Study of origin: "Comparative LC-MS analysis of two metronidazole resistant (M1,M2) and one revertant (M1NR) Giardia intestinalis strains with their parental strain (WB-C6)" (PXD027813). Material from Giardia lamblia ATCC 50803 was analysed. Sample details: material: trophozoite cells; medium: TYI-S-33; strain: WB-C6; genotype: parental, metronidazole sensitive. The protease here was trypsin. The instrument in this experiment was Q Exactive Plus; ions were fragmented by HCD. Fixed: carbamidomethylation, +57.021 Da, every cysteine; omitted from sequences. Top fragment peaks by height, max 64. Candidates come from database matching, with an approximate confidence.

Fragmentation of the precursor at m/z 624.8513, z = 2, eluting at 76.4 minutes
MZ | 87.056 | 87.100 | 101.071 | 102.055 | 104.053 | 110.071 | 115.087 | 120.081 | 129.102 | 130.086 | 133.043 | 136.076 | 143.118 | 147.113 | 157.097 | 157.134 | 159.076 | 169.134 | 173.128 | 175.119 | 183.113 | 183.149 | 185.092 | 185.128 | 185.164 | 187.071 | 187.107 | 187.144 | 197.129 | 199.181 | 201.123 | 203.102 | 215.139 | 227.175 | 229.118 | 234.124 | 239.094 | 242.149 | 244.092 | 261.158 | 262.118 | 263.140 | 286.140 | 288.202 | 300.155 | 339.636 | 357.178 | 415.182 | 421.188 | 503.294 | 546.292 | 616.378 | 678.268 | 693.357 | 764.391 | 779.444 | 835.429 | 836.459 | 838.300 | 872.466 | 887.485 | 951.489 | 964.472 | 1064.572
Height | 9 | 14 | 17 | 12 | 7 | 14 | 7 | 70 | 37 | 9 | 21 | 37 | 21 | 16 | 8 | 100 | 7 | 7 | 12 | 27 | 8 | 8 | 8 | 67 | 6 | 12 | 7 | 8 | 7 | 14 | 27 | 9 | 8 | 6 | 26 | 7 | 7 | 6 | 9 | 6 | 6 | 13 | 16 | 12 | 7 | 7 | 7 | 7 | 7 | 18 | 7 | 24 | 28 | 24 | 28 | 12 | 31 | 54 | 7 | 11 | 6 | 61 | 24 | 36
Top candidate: AIIDGYLTNIR
Confidence: almost certain, 99%
Modifications: none | Explained intensity: 41% | Organism: Giardia intestinalis | Observed mass: 1247.688 Da | Order not fixed by the main ion series: A1-I2, T8-N9
Interpreted peaks:
  87.056 imm. N
  136.076 imm. Y
  157.134 a2
  175.119 y1
  185.128 b2
  286.140 int. IDG
  288.202 y2
  503.294 y4
  616.378 y5
  779.444 y6
  836.459 y7
  951.489 y8
  1064.572 y9